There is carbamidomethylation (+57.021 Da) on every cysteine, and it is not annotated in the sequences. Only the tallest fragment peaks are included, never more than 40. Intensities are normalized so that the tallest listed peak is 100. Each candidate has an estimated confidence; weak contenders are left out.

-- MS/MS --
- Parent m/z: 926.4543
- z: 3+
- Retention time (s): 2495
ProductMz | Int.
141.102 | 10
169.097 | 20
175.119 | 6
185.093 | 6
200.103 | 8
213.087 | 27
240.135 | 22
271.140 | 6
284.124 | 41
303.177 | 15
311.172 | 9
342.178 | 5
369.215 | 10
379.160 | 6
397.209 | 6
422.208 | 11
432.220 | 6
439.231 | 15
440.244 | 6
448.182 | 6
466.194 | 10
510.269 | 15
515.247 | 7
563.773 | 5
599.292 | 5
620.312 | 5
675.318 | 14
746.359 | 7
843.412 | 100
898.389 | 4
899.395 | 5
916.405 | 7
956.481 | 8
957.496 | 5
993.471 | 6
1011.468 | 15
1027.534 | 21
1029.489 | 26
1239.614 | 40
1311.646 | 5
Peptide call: EPSTSGTQQLPAAAQAPDALPAGWEQR, probability 90%
Monoisotopic mass: 2776.3416 Da | Share of listed intensity explained: 87% | Bond coverage: 11 of 26 | Observed mass: 2776.341 Da
Fragment matches: 843.412 -> y7, 284.124 -> internal-APD, 1239.614 -> y11, 213.087 -> internal-PD, 1029.489 -> b10, 240.135 -> internal-PAA, 1027.534 -> y9, 169.097 -> internal-PA, 439.231 -> internal-PAAAQ, 303.177 -> y2, 1011.468 -> b10-H2O, 510.269 -> internal-PAAAQA, 675.318 -> y5, 422.208 -> y7(2+), 141.102 -> internal-PA-CO, 311.172 -> internal-PAAA, 956.481 -> y8, 200.103 -> internal-AQ, 746.359 -> y6, 916.405 -> b9, 175.119 -> y1, 432.220 -> y3, 397.209 -> internal-PDAL, 271.140 -> internal-AAQ, 185.093 -> internal-PS, 620.312 -> y11(2+), 342.178 -> internal-AAAQ, 899.395 -> b9-H2O 13C, 898.389 -> b9-H2O

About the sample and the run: Biological source: Homo sapiens. Ions fragmented via HCD.